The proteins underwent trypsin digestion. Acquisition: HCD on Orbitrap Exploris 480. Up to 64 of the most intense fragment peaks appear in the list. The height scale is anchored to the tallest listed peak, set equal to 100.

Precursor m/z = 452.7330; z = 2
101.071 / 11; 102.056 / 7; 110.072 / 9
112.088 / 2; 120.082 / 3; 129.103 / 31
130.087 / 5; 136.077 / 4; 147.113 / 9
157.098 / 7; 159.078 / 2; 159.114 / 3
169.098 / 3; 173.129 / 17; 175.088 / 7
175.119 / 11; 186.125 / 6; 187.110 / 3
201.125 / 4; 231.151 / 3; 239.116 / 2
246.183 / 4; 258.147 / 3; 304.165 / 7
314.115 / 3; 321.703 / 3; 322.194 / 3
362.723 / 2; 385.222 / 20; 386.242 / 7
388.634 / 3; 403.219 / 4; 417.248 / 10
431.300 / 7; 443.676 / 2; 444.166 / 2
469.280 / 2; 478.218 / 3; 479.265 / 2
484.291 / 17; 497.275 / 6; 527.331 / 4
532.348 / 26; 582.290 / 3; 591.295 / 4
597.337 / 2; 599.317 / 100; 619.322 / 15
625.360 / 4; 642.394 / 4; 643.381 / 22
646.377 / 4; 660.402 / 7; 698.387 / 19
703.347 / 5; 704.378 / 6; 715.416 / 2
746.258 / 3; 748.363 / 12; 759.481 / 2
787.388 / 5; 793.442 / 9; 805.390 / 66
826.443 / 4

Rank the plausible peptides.
VGEW(+15.99)IER (highly likely, 90%)

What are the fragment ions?
102.06 = Imm-E, 112.09 = Imm-R-NH3, 129.10 = a2, 157.10 = b2, 175.12 = y1, 258.15 = a3, 304.17 = y2, 417.25 = y3, 619.32 = y4, 748.36 = y5, 787.39 = y6-H2O, 805.39 = y6

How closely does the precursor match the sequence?
Theoretical m/z = 452.7298, thus error = +7.1 ppm.